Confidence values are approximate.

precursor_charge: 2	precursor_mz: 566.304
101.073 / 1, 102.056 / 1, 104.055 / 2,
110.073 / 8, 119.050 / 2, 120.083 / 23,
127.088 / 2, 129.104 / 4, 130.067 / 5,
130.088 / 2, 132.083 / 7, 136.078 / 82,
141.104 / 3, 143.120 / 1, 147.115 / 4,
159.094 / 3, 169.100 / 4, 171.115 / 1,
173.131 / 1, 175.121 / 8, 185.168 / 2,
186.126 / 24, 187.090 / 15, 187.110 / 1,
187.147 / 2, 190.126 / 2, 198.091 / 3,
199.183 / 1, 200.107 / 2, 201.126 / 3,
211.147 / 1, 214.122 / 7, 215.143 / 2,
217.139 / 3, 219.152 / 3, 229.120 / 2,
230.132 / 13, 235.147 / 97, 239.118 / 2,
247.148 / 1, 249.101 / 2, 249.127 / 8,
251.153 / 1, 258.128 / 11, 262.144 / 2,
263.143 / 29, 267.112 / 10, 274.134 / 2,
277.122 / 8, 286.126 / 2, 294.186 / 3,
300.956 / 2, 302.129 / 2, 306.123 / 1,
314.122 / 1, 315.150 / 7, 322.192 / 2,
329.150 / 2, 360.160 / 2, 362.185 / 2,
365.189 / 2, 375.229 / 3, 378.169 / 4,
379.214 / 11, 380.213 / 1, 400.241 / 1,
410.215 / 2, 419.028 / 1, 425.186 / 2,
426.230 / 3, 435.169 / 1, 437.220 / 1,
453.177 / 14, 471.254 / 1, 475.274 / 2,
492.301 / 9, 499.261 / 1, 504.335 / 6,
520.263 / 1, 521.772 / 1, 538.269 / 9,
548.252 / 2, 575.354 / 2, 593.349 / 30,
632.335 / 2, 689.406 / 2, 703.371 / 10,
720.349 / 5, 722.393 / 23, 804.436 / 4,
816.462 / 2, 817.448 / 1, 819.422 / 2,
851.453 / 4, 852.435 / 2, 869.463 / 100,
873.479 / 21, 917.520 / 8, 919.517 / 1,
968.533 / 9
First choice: YVFETLGFR
Match confidence: 0.99
Runners-up: nothing close
Theoretical neutral mass: 1130.5760 Da; Matched intensity: 62%; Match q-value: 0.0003; Residues the ladder does not order: none
Peaks accounted for: 102.056 E immonium | 120.083 F immonium | 136.078 Y immonium | 143.120 int(LG-CO) | 171.115 int(LG) | 175.121 y1 | 187.147 int(TL-CO) | 215.143 int(TL) | 219.152 int(VF-CO) | 235.147 a2 | 247.148 int(VF) | 249.127 int(FE-CO) | 263.143 b2 | 277.122 int(FE) | 322.192 y2 | 360.160 int(FET-H2O) | 362.185 y3-NH3 | 378.169 int(FET) | 379.214 y3 | 410.215 b3 | 426.230 y7-H2O(2+) | 475.274 y4-NH3 | 492.301 y4 | 593.349 y5 | 722.393 y6 | 851.453 y7-H2O | 852.435 y7-NH3 | 869.463 y7 | 968.533 y8

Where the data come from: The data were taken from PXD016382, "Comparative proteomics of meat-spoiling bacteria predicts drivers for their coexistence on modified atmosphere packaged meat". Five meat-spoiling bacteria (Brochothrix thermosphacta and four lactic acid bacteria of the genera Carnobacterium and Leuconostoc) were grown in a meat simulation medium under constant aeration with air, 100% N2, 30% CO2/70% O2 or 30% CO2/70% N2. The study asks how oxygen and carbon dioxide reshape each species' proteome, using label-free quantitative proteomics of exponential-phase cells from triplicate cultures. Protein digestion was performed with trypsin. Instrument and fragmentation method: Q Exactive HF-X, HCD.